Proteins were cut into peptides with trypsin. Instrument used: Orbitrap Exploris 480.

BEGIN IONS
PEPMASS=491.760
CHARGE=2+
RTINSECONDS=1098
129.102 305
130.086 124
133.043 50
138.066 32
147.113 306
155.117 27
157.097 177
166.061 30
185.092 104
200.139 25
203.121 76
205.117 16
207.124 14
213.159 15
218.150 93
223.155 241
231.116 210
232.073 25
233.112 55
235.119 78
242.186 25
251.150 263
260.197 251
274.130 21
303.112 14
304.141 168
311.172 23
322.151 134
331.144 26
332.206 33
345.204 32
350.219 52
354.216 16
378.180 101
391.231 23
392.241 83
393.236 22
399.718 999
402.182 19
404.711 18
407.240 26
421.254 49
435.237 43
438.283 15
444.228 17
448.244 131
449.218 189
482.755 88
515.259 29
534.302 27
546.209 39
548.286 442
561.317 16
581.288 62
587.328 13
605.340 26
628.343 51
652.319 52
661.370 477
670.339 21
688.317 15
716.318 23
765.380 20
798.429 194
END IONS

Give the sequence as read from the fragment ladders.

The precursor ion (m/z 491.760, charge 2+) has a neutral mass of 981.505 Da.

The y ions, taken from the C-terminus, build up from water plus a proton (19.018):
y1 147.113: +128.095 = K
y2 218.150: +71.037 = A
y3 378.180: +160.030 = C(+57.02)
y4 449.218: +71.038 = A
y5 548.286: +99.068 = V
y6 661.370: +113.084 = L/I
y7 798.429: +137.059 = H
Remaining mass between the last y ion and MH+: 184.08 = possibly P + S (order not shown)

The b series is read from the N-terminus and starts from a proton (1.007):
b2 185.092: +184.085 = possibly P + S (order not shown)
b3 322.151: +137.059 = H
b4 435.237: +113.086 = L/I
b5 534.302: +99.065 = V
b6 605.340: +71.038 = A
Delta (MH+ - H2O - last b): 359.16 = an unread stretch

What the steps support is {184.085}HLVAC[Carbamidomethyl]AK; they leave the rest open. Mass does not tell L from I, so L stands for either.

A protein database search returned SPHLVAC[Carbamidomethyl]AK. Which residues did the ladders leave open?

Gap 184.085 -> SP (184.085)
The whole peptide comes to 981.507 Da, against 981.505 measured.

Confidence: 99%
Annotated peaks: {"147.113": "y1", "218.150": "y2", "378.180": "y3", "449.218": "y4", "548.286": "y5", "661.370": "y6", "798.429": "y7", "399.718": "y7^2", "448.244": "y8^2", "185.092": "b2", "322.151": "b3", "435.237": "b4", "534.302": "b5", "605.340": "b6", "129.102": "y1-H2O", "130.086": "y1-NH3", "200.139": "y2-H2O", "304.141": "b3-H2O", "587.328": "b6-H2O", "157.097": "a2", "407.240": "a4", "482.755": "parent-H2O^2", "207.124": "internal-PH-CO", "213.159": "internal-LV", "223.155": "internal-HL-CO", "232.073": "internal-AC[Carbamidomethyl]", "235.119": "internal-PH", "251.150": "internal-HL", "303.112": "internal-AC[Carbamidomethyl]A", "331.144": "internal-VAC[Carbamidomethyl]", "350.219": "internal-HLV", "402.182": "internal-VAC[Carbamidomethyl]A", "421.254": "internal-HLVA", "444.228": "internal-LVAC[Carbamidomethyl]", "133.043": "C(cam) immonium"}